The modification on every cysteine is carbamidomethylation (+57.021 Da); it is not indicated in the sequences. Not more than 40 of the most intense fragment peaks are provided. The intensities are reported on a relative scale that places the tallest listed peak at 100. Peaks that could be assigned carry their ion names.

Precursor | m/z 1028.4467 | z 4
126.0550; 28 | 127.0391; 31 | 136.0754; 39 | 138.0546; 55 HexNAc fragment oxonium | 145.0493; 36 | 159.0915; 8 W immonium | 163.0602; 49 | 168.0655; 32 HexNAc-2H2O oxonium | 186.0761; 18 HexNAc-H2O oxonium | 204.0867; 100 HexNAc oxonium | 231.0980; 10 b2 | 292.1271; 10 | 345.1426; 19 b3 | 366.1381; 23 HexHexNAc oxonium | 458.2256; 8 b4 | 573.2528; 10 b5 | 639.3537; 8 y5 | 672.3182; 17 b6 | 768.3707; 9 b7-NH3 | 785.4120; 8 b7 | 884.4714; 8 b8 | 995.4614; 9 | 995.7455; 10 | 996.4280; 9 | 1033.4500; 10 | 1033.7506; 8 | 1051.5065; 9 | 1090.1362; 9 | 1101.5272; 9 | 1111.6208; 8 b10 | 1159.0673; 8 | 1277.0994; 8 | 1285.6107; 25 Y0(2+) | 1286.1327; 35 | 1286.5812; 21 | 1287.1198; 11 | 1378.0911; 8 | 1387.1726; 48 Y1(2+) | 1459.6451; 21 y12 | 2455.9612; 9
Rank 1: TENLDVIVN(HexNAc2Hex7)ISDTESWDQHVQK - 0.90
Modified residues: an N-glycan of composition HexNAc2Hex7 on N9 | Elemental formula: C168H268N32O86 | Error: -0.1 ppm | Cleavages seen: 9 of 21 | Taxon: Rattus norvegicus | Observed mass: 4109.758 Da | Order not shown by the fragments: T1-E2, N9-I10, S11-D17, Q18-K22

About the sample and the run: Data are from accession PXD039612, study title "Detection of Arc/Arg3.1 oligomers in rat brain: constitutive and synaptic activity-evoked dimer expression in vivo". Origin (species): Rattus norvegicus. Proteins were subjected to digestion with trypsin. Which instrument and fragmentation? Orbitrap Exploris 480 and HCD.